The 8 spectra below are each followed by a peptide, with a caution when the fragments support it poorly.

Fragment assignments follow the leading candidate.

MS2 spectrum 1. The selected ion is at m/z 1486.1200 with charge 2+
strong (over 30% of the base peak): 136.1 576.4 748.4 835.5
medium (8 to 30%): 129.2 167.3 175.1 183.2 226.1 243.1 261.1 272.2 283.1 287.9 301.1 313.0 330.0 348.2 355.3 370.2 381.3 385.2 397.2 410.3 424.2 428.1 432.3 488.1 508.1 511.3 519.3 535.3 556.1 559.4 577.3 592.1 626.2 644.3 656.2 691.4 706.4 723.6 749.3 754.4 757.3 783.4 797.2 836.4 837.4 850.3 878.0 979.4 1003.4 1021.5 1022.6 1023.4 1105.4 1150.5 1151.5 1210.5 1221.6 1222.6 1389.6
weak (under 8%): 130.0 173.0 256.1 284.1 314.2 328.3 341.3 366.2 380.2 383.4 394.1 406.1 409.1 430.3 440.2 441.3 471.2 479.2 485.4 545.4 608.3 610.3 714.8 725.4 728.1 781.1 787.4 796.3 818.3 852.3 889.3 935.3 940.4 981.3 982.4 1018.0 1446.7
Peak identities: none
Peptide: not identified
Neutral mass: 2970.225 Da

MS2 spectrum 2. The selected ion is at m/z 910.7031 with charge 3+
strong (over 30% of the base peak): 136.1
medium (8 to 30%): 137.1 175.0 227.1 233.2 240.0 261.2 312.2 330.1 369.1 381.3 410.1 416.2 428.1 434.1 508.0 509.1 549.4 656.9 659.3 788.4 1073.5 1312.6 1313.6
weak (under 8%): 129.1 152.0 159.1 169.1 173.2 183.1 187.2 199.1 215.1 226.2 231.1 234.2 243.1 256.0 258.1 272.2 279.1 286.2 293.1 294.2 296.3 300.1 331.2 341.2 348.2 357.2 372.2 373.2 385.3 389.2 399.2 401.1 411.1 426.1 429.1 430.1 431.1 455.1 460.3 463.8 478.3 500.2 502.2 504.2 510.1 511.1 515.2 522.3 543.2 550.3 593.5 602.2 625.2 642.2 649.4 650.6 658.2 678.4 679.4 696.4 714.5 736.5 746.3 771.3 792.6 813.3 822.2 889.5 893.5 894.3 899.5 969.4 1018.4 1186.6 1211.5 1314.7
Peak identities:
- y1 +R, 175.0
- b2 +LF, 261.2
- b5 +MEQ, 649.4
- b7 +ED, 893.5
- y4-H3PO4, 416.2
- y5-H3PO4, 515.2
- y6-H3PO4, 602.2
- y7-H3PO4, 659.3
- y7-H3PO4^2+, 330.1
- y8-H3PO4, 788.4
- b2-H2O, 243.1
- a2, 233.2
Peptide: LFMEQEDVGLGELS(+79.97)SEEGSVGS(+79.97)DR (confidence 30%) or LFMEQEDVGLGELSS(+79.97)EEGSVGS(+79.97)DR (confidence 30%) or LFMEQEDVGLGELS(+79.97)SEEGS(+79.97)VGSDR (confidence 20%) or LFMEQEDVGLGELSS(+79.97)EEGS(+79.97)VGSDR (confidence 20%)
The fragments leave the site open.
From protein: WASH complex subunit 2 (Washc2, Q6PGL7) | Residues: 191-214 | Organism: Mus musculus | Neutral mass: 2729.087 Da

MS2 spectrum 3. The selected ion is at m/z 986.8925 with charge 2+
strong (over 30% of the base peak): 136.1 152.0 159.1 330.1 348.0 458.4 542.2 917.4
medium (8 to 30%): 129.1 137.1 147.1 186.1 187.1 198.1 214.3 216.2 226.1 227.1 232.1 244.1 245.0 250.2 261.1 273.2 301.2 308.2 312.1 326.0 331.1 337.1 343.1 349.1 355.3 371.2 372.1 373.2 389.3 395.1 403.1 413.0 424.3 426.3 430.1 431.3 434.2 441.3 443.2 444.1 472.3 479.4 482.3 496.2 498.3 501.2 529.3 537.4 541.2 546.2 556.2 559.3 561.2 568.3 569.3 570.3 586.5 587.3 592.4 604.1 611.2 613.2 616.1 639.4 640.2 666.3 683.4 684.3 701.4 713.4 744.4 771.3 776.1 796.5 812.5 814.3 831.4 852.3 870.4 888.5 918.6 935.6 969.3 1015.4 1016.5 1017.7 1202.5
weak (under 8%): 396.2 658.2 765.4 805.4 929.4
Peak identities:
- y1 +K, 147.1
- y2 +N, 261.1
- y3 +Q, 389.3
- y4 +S(+79.97), 556.2
- y8, 1015.4
- b2 +SV, 187.1
- b3 +N, 301.2
- b4 +E, 430.1
- b5 +E, 559.3
- y1-H2O, 129.1
- y2-NH3, 244.1
- y3-H2O, 371.2
- y4-H3PO4, 458.4
- y6-H3PO4, 701.4
- y8-H3PO4, 917.4
- y9-H3PO4, 1016.5
- y11-H3PO4, 1202.5
- b5-H2O, 541.2
- b5-NH3, 542.2
- b7-NH3, 713.4
- a2, 159.1
- a3, 273.2
- y8-H3PO4 iso1, 918.6
Peptide: SVNEENGEVSEDQS(+79.97)QNK (confidence 98%)
Molecular formula: C73H118N23O39P | From protein: Serine/threonine-protein kinase PRP4 homolog (Prp4k, Q61136) | Residues: 24-40 | Organism: Mus musculus | Neutral mass: 1971.770 Da | Residues the ladder does not order: S1-V2, N6-V9, S10-Q13

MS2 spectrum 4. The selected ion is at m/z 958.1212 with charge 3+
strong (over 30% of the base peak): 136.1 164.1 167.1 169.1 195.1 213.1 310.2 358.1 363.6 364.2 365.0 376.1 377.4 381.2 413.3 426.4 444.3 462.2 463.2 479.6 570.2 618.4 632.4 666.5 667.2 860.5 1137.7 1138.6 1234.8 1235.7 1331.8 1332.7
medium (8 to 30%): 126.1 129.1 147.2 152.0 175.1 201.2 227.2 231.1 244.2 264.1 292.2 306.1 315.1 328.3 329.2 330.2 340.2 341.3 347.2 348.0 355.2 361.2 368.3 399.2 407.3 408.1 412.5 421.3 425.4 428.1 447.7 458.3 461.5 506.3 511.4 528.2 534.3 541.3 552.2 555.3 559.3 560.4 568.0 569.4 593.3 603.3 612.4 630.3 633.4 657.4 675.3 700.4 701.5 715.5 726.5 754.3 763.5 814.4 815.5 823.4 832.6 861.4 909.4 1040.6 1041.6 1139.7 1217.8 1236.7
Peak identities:
- y1 +K, 147.2
- y3 +SL, 347.2
- y6 +PST, 632.4
- y12, 1332.7
- y13^2+ +P, 715.5
- b2 +ET, 231.1
- b3 +P, 328.3
- b4 +A, 399.2
- b6 +PP, 593.3
- y1-H2O, 129.1
- y7-H3PO4, 701.5
- y8-H3PO4, 814.4
- y10-H3PO4, 1040.6
- y11-H3PO4, 1137.7
- y12-H3PO4, 1234.8
- b4-H2O, 381.2
- b9-H3PO4 or y17-H3PO4^2+, 860.5
- y17^2+ or y18-H3PO4^2+, 909.4
- y8-H3PO4 iso1, 815.5
Peptide: ETPAPPPST(+79.97)PPPPPPPPPEIS(+79.97)PSTSLK (confidence 60%) or ETPAPPPS(+79.97)TPPPPPPPPPEIS(+79.97)PSTSLK (confidence 25%) or ET(+79.97)PAPPPSTPPPPPPPPPEIS(+79.97)PSTSLK (confidence 10%)
The fragments leave the site open.
From protein: KN motif and ankyrin repeat domain-containing protein 4 (Kank4, Q6P9J5) | Residues: 631-657 | Organism: Mus musculus | Neutral mass: 2871.342 Da

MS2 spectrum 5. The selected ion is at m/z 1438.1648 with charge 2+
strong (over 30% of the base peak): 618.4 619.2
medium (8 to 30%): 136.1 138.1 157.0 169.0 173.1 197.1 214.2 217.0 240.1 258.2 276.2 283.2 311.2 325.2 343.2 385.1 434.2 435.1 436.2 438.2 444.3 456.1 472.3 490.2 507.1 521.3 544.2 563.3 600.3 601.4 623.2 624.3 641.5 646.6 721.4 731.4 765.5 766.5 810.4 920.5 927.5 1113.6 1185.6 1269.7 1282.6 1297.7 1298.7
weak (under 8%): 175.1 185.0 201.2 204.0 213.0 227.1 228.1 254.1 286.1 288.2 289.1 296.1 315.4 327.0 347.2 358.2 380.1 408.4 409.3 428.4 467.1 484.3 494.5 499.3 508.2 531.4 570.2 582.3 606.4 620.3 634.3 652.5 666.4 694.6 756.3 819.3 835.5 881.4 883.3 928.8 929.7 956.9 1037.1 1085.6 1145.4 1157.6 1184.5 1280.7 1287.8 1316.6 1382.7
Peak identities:
- y2 +EK, 276.2
- y3 +A, 347.2
- y4 +S, 434.2
- y5 +S, 521.3
- y6 +P, 618.4
- y7 +I, 731.4
- y9 +PV, 927.5
- y14, 1382.7
- b2 +RG, 214.2
- b4 +S(+79.97)G, 438.2
- b7 +S(+79.97)VD, 819.3
- y2-H2O, 258.2
- y6-H2O, 600.3
- b2-NH3, 197.1
- b3-H3PO4, 283.2
- b5-H3PO4, 507.1
- b6-H3PO4, 606.4
- b7-H3PO4, 721.4
- b10-NH3, 1145.4
- b12-H3PO4 or y25-H3PO4^2+, 1282.6
- y6 iso1, 619.2
Peptide: RGS(+79.97)GS(+79.97)VDETLFALPAASEPVIPSSAEK (confidence 70%) or RGS(+79.97)GSVDET(+79.97)LFALPAASEPVIPSSAEK (confidence 20%) or RGSGS(+79.97)VDET(+79.97)LFALPAASEPVIPSSAEK (confidence 5%)
The fragments leave the site open.
From protein: Reticulon-4 (Rtn4, Q99P72) | Residues: 163-189 | Organism: Mus musculus | Neutral mass: 2874.315 Da

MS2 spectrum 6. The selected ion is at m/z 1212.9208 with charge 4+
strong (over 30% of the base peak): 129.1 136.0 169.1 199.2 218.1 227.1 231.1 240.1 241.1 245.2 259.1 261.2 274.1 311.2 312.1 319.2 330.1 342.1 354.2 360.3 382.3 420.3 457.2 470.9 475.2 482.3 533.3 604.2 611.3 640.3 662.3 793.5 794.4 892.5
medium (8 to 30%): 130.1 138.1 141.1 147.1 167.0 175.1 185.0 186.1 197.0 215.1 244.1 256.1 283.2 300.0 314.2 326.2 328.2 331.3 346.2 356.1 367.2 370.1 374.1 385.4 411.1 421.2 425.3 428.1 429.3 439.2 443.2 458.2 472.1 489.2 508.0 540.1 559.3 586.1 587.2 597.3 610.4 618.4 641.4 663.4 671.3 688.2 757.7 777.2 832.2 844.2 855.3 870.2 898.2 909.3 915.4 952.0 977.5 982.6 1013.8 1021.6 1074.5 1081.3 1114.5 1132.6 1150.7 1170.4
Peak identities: none
Peptide: unidentified
Neutral mass: 4847.654 Da

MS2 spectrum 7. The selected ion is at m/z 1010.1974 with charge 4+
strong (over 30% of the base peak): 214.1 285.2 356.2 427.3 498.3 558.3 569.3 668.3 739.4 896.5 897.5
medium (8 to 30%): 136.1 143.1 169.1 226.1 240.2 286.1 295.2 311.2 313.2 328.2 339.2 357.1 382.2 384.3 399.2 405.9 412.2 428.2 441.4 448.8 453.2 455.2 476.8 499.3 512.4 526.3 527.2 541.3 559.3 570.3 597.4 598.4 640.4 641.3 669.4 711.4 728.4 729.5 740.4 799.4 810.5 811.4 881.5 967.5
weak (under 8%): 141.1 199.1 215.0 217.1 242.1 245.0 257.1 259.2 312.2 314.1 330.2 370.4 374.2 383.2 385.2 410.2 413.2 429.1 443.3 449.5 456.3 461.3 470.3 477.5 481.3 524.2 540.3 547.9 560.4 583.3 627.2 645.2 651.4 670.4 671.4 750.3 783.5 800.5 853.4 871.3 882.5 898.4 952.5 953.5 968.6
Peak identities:
- y3 +QVK, 374.2
- y4 +S, 461.3
- y5 +P, 558.3
- y7 +GL, 728.4
- y8 +A, 799.4
- y9 +P, 896.5
- y9^2+, 448.8
- y10 +A, 967.5
- b2 +AA, 143.1
- b3 +A, 214.1
- b4 +A, 285.2
- b5 +A, 356.2
- b6 +A, 427.3
- b7 +A, 498.3
- b8 +A, 569.3
- b9 +A, 640.4
- b10 +V, 739.4
- b11 +A, 810.5
- b12 +A, 881.5
- b13 +A, 952.5
- y4-H2O, 443.3
- a6, 399.2
- y5-NH3 or a8, 541.3
- y7-NH3 or a10, 711.4
- b5 iso1, 357.1
- b6 iso1, 428.2
- b7 iso1, 499.3
- y5 iso1, 559.3
- b8 iso1, 570.3
- b9 iso1, 641.3
- y7 iso1, 729.5
- b10 iso1, 740.4
- y8 iso1, 800.5
- b11 iso1, 811.4
- y9 iso1, 897.5
- y10 iso1, 968.6
Peptide: AAAAAAAAAVAAAAAAAAEES(+79.97)ESSEEDSDSEDEAPAGLPSQVK (confidence 20%) or AAAAAAAAAVAAAAAAAAEESESSEEDSDS(+79.97)EDEAPAGLPSQVK (confidence 20%) or AAAAAAAAAVAAAAAAAAEESES(+79.97)SEEDSDSEDEAPAGLPSQVK (confidence 20%) or AAAAAAAAAVAAAAAAAAEESESS(+79.97)EEDSDSEDEAPAGLPSQVK (confidence 20%)
The fragments leave the site open.
Neutral mass: 4036.760 Da

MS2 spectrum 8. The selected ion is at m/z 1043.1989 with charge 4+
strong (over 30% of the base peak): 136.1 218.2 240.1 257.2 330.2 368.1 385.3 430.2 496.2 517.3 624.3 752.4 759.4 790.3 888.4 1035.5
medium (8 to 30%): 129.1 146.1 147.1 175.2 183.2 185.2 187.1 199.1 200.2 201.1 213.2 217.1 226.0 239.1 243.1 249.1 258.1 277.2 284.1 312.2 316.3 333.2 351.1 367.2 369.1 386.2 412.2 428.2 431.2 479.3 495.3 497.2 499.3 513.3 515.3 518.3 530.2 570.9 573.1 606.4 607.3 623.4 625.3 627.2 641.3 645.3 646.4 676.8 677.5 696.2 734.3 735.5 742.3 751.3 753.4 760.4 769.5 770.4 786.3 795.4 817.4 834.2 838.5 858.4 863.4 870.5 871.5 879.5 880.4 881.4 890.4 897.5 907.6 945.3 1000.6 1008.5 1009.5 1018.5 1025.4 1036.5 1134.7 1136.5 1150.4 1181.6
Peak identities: none
Peptide: not identified
Neutral mass: 4168.766 Da

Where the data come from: The origin of the sample is Mus musculus. The instrument used was Orbitrap Fusion Lumos. Expect fragment mass errors of up to 0.5 m/z.